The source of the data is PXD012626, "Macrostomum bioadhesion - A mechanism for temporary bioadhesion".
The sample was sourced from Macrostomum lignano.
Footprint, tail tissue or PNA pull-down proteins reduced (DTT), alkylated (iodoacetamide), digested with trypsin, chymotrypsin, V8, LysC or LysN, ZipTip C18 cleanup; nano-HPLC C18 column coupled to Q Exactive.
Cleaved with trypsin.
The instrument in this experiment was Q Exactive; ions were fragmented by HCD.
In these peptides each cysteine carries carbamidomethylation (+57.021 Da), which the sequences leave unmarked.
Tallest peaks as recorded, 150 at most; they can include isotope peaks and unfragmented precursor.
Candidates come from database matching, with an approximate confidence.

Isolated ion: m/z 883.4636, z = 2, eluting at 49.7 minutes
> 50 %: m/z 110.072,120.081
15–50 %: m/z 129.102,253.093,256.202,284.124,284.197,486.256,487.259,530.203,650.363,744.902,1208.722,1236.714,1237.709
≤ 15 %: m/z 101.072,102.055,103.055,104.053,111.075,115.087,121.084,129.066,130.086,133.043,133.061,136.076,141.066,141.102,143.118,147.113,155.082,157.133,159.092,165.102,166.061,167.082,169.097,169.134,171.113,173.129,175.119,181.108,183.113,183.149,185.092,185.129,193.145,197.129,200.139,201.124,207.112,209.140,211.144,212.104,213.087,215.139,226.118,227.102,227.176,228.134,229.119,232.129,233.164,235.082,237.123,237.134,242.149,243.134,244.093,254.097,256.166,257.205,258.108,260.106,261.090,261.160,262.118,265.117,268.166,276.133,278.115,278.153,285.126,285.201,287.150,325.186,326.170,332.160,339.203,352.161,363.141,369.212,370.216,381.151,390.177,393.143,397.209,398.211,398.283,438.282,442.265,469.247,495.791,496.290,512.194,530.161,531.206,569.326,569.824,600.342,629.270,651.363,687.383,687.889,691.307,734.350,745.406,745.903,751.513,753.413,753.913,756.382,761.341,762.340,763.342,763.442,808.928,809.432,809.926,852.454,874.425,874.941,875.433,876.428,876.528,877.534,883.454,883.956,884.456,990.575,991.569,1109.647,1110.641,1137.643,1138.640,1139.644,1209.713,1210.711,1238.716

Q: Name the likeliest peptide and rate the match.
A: APIRPDILNFVHDQM (confidence 90%)

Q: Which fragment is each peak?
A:
m/z 101.072: immonium Q
m/z 104.053: immonium M
m/z 110.072: immonium H
m/z 111.075: immonium H M+1
m/z 120.081: immonium F
m/z 121.084: immonium F M+1
m/z 141.102: a2
m/z 169.097: b2
m/z 183.149: internal PI-CO
m/z 185.092: internal PD-CO
m/z 200.139: internal LN-CO
m/z 201.124: internal DI-CO
m/z 209.140: internal VH-CO
m/z 211.144: internal PI
m/z 213.087: internal PD
m/z 227.176: internal IL
m/z 228.134: internal LN
m/z 229.119: internal DI
m/z 237.134: internal VH
m/z 244.093: internal DQ
m/z 253.093: internal HD
m/z 254.097: internal HD M+1
m/z 260.106: y2-H2O
m/z 261.090: y2-NH3
m/z 262.118: internal NF
m/z 278.115: y2
m/z 326.170: internal PDI
m/z 352.161: internal VHD
m/z 381.151: internal HDQ
m/z 393.143: y3
m/z 438.282: b4
m/z 495.791: b9^2+
m/z 496.290: b9^2+ M+1
m/z 512.194: y4-H2O
m/z 530.203: y4
m/z 531.206: y4 M+1
m/z 569.326: b10^2+
m/z 569.824: b10^2+ M+1
m/z 629.270: y5
m/z 650.363: b6
m/z 651.363: b6 M+1
m/z 687.383: b12^2+
m/z 687.889: b12^2+ M+1
m/z 734.350: y12-NH3^2+
m/z 744.902: b13^2+
m/z 745.406: b13^2+ M+1
m/z 745.903: b13^2+ M+2
m/z 763.442: b7
m/z 808.928: b14^2+
m/z 809.432: b14^2+ M+1
m/z 874.941: p-NH3^2+
m/z 876.528: b8
m/z 877.534: b8 M+1
m/z 883.454: p^2+
m/z 883.956: p^2+ M+1
m/z 884.456: p^2+ M+2
m/z 990.575: b9
m/z 991.569: b9 M+1
m/z 1109.647: a10
m/z 1110.641: a10 M+1
m/z 1137.643: b10
m/z 1138.640: b10 M+1
m/z 1139.644: b10 M+2
m/z 1208.722: a11
m/z 1236.714: b11
m/z 1237.709: b11 M+1
m/z 1238.716: b11 M+2

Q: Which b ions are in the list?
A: b2, b4, b6, b7, b8, b9, b10, b11, b12, b13 and b14.